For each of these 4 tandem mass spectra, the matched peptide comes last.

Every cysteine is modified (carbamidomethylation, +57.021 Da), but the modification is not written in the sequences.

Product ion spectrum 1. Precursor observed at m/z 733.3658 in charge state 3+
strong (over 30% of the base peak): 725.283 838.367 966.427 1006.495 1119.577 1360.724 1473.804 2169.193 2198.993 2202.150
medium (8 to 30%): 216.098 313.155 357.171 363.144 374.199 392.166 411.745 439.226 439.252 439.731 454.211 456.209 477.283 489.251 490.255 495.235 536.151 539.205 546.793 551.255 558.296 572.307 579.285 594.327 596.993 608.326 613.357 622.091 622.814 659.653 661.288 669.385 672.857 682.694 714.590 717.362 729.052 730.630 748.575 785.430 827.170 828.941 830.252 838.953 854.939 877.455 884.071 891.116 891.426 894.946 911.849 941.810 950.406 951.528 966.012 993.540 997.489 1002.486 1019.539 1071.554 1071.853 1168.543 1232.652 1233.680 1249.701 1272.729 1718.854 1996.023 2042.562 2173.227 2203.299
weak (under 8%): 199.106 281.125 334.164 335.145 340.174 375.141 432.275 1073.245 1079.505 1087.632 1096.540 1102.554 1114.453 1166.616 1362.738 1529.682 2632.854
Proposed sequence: VPHATGSLNELLQLWM[Oxidation]GCR
P(correct): 99%
Explained intensity: 37%
Protein's organism: Mus musculus
Peak annotations: 335.145 is y2, 363.144 is y5^2, 375.141 is y3-17, 392.166 is y3, 439.226 is b9^2, 495.235 is b10-17^2, 539.205 is y4, 551.255 is int(PHATGS), 608.326 is b12-17^2, 661.288 is y5-64, 725.283 is y5, 838.367 is y6, 877.455 is b9, 894.946 is b16-18^2, 966.427 is y7, 1006.495 is b10, 1079.505 is y8, 1102.554 is b11-17, 1119.577 is b11, 1232.652 is b12, 1360.724 is b13, 1473.804 is b14

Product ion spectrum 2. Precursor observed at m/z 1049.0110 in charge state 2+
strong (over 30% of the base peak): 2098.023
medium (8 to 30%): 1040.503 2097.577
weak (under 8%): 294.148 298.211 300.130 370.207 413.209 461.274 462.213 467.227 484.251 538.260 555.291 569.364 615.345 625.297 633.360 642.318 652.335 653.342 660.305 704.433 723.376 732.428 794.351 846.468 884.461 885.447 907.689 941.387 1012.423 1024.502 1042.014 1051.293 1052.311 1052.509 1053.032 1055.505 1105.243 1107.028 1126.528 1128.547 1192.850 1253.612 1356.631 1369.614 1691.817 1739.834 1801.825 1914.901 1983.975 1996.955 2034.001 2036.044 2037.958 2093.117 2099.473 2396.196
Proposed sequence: NGQLAASVETAGDSELFLM[Oxidation]K
P(correct): 90%
Explained intensity: 24%
Protein's organism: Mus musculus
Peak annotations: 294.148 is y2, 300.130 is b3, 370.207 is int(GQLA), 413.209 is b4, 467.227 is b5-17, 484.251 is b5, 538.260 is b6-17, 555.291 is b6, 625.297 is b7-17, 642.318 is b7, 723.376 is b8-18, 732.428 is y6-64, 1024.502 is b11-18, 1040.503 is precursor-17^2, 1055.505 is y9, 1356.631 is y12

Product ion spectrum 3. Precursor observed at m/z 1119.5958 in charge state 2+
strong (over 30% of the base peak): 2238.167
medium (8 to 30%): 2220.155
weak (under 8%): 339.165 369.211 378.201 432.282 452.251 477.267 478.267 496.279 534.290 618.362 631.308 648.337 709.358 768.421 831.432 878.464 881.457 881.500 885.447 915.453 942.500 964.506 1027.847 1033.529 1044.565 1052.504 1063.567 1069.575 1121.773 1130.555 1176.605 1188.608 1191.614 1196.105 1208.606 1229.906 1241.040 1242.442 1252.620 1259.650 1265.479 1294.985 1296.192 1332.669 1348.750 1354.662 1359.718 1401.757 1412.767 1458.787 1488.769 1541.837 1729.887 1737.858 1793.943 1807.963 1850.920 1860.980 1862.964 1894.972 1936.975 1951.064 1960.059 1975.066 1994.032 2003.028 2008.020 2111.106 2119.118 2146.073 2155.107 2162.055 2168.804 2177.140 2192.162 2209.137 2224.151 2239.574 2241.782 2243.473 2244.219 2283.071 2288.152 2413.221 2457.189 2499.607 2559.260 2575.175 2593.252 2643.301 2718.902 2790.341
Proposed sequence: TYLVGNSLTLADLCVWATLK
P(correct): 90%
Explained intensity: 47%
Protein's organism: Mus musculus
Peak annotations: 378.201 is b3, 432.282 is y4, 477.267 is b4, 534.290 is b5, 618.362 is y5, 631.308 is b6-17, 648.337 is b6, 831.432 is b8-17, 881.457 is y16^2, 1044.565 is b10-18, 1176.605 is y10, 1860.980 is y17, 2119.118 is y19-18, 2238.167 is precursor

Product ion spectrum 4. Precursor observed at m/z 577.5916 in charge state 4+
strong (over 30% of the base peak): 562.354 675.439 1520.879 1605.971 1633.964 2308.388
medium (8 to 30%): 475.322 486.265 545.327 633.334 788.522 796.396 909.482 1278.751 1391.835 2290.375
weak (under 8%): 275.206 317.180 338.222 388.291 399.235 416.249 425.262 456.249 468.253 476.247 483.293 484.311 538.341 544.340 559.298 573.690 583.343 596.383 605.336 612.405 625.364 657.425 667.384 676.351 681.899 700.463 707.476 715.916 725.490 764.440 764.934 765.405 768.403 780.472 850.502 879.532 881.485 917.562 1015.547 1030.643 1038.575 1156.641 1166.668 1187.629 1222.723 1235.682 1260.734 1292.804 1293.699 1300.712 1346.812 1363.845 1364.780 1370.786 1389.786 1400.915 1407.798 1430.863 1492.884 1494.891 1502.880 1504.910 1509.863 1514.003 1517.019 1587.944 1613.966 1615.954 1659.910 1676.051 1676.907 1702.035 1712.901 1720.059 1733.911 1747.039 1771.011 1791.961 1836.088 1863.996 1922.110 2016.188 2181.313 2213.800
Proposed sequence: RIFNSFLHTALKVLEILHR
P(correct): 90%
Explained intensity: 4%
Protein's organism: Mus musculus
Peak annotations: 425.262 is y3, 538.341 is y4, 596.383 is y10^2, 667.384 is y5, 764.440 is b13^2, 765.405 is b6, 780.472 is y6, 879.532 is y7, 1015.547 is b8, 1187.629 is b10, 1292.804 is y11, 1300.712 is b11, 1509.863 is b13-18

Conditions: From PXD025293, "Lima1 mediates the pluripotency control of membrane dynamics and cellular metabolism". Sample organism: Mus musculus. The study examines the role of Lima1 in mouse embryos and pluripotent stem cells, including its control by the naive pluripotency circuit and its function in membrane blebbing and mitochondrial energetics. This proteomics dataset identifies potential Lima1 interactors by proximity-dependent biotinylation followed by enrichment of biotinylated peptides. The digesting enzyme was trypsin. The mass spectrometer was timsTOF Pro. Where isotope peaks gave a fragment's charge, it was converted to its singly charged m/z.